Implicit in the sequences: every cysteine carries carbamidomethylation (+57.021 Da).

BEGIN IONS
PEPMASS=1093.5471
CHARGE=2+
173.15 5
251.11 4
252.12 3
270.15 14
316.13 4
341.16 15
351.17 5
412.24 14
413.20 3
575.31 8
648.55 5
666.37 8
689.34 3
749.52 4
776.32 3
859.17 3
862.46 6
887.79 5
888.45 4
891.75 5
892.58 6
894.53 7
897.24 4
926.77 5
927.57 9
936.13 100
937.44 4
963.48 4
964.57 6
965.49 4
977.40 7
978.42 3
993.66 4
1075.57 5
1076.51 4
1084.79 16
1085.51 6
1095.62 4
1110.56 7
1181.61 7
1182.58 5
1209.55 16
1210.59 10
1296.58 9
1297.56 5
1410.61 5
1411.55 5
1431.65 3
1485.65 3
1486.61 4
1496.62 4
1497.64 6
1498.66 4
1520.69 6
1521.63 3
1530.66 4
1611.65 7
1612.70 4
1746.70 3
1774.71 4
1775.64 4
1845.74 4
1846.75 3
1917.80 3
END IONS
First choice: SLDPSR(+10)PVTFVSNSNYAADK(+8), probability 99%
PTMs: a heavy SILAC label on R6 and a heavy SILAC label on K20; Formula: C82[13C]12H146N20[15N]6O33; Calculated mass: 2185.0770 Da; Share of listed intensity explained: 71%; Backbone bonds with an ion: 15 of 19; From protein: Beta-glucuronidase (GUSB, P08236); Position in protein: 472-491; Order taken from the database: S1-L2, S5-R6, P7-V8, D19-K20
Ion assignments:
173.15 a2
270.15 y2
316.13 b3
341.16 y3
412.24 y4
413.20 b4
575.31 y5
666.37 b6
689.34 y6
776.32 y7
862.46 b8
936.13 y17^2
963.48 b9
977.40 y9
978.42 y9 isotope
993.66 y18^2
1084.79 prec-H2O^2
1110.56 b10
1181.61 a11
1209.55 b11
1210.59 b11 isotope
1296.58 b12
1297.56 b12 isotope
1410.61 b13
1411.55 b13 isotope
1497.64 b14
1498.66 b14 isotope
1520.69 y14
1521.63 y14 isotope
1611.65 b15
1612.70 b15 isotope
1774.71 b16
1775.64 b16 isotope
1845.74 b17
1846.75 b17 isotope

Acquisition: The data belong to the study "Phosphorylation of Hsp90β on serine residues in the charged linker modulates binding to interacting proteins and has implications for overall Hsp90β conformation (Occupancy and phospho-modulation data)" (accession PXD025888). Organism: Homo sapiens. Mass spectrometer: Orbitrap Fusion. MS2 resolution: low (0.5 m/z tolerance).